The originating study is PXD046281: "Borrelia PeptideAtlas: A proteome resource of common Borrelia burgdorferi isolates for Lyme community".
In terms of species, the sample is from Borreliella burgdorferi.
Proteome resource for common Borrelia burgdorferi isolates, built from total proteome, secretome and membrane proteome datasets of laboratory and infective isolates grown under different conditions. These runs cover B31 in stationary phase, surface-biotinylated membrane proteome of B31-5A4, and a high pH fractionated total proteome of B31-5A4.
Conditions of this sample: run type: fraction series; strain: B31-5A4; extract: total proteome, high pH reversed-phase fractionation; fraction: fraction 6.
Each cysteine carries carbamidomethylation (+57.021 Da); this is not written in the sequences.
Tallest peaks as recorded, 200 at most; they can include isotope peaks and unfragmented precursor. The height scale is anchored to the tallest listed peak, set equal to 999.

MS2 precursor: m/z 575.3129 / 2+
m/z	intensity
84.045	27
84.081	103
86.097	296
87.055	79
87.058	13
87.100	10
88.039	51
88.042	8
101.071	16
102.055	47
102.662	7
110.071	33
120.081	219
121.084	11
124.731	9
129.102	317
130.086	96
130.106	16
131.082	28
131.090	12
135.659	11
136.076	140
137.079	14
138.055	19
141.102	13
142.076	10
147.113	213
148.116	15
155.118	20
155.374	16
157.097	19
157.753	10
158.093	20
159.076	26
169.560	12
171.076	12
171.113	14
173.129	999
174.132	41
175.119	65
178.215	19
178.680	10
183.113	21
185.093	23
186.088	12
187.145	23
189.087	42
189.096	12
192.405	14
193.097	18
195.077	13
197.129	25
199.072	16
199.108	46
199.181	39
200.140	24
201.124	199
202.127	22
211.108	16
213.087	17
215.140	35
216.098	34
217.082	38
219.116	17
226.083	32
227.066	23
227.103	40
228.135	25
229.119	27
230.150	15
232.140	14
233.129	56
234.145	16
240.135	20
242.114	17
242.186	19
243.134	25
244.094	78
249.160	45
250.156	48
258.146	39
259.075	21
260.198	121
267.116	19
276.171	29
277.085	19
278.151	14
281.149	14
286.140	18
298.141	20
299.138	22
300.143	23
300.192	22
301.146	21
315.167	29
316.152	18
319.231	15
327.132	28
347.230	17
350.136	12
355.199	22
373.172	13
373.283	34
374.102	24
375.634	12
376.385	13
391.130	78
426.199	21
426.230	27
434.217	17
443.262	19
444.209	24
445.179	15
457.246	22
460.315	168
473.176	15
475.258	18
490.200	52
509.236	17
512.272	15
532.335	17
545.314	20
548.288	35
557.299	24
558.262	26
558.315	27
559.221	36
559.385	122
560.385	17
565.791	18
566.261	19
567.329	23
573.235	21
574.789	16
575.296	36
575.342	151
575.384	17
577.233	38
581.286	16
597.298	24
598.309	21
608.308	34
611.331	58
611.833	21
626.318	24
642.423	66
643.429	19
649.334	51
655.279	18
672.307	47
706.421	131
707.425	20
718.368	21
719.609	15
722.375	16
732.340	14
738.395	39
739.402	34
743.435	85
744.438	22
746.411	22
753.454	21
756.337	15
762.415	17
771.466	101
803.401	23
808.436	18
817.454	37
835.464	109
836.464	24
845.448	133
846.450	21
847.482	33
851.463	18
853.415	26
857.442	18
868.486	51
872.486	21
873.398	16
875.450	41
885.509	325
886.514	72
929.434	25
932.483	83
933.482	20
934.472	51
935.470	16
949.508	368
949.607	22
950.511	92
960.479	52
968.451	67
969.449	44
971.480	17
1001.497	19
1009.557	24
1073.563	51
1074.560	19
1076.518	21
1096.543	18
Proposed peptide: SLNEM[Oxidation]VSIIK
Confidence: 0.99
PTMs: oxidation on M5
Chemical formula: C49H88N12O17S
Error: +0.1 ppm
What each peak is: 147.113 -> y1; 260.198 -> y2; 373.283 -> y3; 460.315 -> y4; 559.385 -> y5; 706.421 -> y6; 835.464 -> y7; 949.508 -> y8; 475.258 -> y8(2+); 201.124 -> b2; 315.167 -> b3; 444.209 -> b4; 129.102 -> y1-H2O; 130.086 -> y1-NH3; 242.186 -> y2-H2O; 642.423 -> y6-CH4SO; 771.466 -> y7-CH4SO; 817.454 -> y7-H2O; 885.509 -> y8-CH4SO; 932.483 -> y8-NH3; 443.262 -> y8-CH4SO(2+); 183.113 -> b2-H2O; 298.141 -> b3-NH3; 426.199 -> b4-H2O; 573.235 -> b5-H2O; 626.318 -> b6-CH4SO; 672.307 -> b6-H2O; 873.398 -> b8-NH3; 173.129 -> a2; 200.140 -> internal LN-CO; 216.098 -> internal NE-CO; 226.083 -> internal NE-H2O; 228.135 -> internal LN; 244.094 -> internal NE; 259.075 -> internal EM[Oxidation]-H2O; 277.085 -> internal EM[Oxidation]; 300.192 -> internal VSI; 391.130 -> internal NEM[Oxidation]; 490.200 -> internal NEM[Oxidation]V; 84.045 -> Imm-E-H2O; 84.081 -> Imm-K-NH3; 86.097 -> Imm-L/I; 87.055 -> Imm-N; 102.055 -> Imm-E; 87.100 -> Imm-L/I M+1; 130.106 -> y1-H2O M+1; 131.090 -> y1-NH3 M+1; 148.116 -> y1 M+1; 174.132 -> a2 M+1; 202.127 -> b2 M+1; 560.385 -> y5 M+1; 643.429 -> y6-CH4SO M+1; 707.425 -> y6 M+1; 836.464 -> y7 M+1; 886.514 -> y8-CH4SO M+1; 933.482 -> y8-NH3 M+1; 950.511 -> y8 M+1